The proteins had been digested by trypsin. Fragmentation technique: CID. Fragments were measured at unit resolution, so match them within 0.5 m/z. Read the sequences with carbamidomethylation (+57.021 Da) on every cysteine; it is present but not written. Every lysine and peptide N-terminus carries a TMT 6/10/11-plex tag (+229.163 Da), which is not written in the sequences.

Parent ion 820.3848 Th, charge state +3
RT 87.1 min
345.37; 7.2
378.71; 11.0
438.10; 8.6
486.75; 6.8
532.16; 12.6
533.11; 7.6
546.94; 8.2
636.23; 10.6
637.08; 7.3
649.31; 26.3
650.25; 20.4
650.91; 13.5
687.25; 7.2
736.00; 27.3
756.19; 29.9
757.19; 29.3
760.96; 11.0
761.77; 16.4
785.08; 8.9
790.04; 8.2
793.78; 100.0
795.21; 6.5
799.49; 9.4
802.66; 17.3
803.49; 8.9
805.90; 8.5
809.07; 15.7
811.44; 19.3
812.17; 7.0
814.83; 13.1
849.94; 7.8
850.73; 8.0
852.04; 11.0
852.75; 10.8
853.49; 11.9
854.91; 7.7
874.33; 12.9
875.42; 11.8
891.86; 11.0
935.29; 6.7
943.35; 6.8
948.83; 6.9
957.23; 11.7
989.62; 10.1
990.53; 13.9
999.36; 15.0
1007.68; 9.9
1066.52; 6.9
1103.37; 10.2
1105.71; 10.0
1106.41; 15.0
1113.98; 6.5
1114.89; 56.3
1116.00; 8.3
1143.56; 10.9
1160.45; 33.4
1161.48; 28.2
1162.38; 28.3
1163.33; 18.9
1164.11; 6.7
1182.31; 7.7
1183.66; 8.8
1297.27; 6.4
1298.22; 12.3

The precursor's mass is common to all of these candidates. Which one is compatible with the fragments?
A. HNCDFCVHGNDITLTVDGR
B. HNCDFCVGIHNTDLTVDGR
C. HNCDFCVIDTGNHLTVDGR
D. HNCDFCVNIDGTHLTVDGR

A fits best. Totals of matched b and y ions: 21 for A, 13 for B, 12 for C and 13 for D.

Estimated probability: 0.99
Peak identities: 378.71: b4++; 532.16: b6++; 649.31: y12++; 736.00: b10++; 756.19: b4+; 793.78: b11++; 849.94: b12++; 874.33: y8+; 1007.68: b15++; 1103.37: y10+; 1114.89: b17++; 1160.45: y11+; 1161.48: y11+ M+1; 1162.38: b7+; 1163.33: b7+ M+1